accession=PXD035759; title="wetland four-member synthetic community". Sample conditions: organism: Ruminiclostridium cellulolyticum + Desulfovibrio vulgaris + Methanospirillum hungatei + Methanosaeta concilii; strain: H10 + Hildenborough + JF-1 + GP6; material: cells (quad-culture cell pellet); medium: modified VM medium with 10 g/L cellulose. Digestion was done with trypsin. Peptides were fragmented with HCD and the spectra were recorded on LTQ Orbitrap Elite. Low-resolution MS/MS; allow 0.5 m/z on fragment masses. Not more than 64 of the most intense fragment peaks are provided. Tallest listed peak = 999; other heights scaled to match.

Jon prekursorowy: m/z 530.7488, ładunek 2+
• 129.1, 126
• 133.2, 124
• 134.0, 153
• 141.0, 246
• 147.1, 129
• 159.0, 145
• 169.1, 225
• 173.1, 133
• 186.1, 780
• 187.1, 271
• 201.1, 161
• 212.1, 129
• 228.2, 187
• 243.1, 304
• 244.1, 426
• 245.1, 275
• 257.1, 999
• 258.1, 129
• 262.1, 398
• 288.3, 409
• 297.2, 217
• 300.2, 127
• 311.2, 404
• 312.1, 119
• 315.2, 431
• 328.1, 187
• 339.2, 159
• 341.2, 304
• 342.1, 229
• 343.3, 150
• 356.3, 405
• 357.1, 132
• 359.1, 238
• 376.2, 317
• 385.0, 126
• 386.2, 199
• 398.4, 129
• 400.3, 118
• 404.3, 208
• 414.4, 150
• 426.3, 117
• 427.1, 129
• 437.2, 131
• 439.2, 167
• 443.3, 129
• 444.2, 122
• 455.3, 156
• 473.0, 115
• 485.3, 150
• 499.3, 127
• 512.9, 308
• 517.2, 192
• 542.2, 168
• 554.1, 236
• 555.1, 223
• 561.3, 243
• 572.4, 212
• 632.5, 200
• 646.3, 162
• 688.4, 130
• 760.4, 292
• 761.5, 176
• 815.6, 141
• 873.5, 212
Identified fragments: 134.0 = y1 | 262.1 = y2 | 376.2 = y3 | 186.1 = b2 | 257.1 = b3 | 356.3 = b4 | 485.3 = b5 | 572.4 = b6 | 244.1 = y2-H2O | 359.1 = y3-NH3 | 169.1 = b2-NH3 | 339.2 = b4-NH3 | 357.1 = b4 isotope
Match: ANAVESLNQD, 0.99
Elemental formula: C42H69N13O19
Calculated mass: 1059.4833 Da
Error: -0.2 ppm
Backbone bonds with an ion: 8 of 9
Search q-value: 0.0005
From protein: Phage shock protein A, PspA (Ccel_0025, B8I3T6)
Neutral mass: 1059.483 Da
Specificity: one end was not made by the enzyme
Residues the ladder does not order: A1-N2